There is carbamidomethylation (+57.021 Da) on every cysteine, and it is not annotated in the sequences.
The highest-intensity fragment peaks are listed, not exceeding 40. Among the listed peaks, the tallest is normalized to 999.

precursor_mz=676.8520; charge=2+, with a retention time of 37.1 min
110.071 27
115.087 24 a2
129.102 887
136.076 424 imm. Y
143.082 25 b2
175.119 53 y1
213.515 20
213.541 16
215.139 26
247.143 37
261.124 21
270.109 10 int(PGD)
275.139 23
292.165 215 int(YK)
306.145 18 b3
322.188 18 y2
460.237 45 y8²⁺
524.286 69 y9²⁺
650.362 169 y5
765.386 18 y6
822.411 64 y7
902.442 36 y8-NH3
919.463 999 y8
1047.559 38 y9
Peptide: AAYKPGDTVQFR
Confidence: 0.99
PTMs: none | Formula: C61H93N17O18 | Share of listed intensity explained: 68% | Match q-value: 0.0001 | Organism: Dreissena polymorpha | Measured neutral mass: 1351.689 Da

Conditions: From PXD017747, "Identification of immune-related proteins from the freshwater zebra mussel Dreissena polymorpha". Organism of origin: Dreissena polymorpha. The proteins underwent trypsin digestion. The spectra were recorded on Q Exactive HF.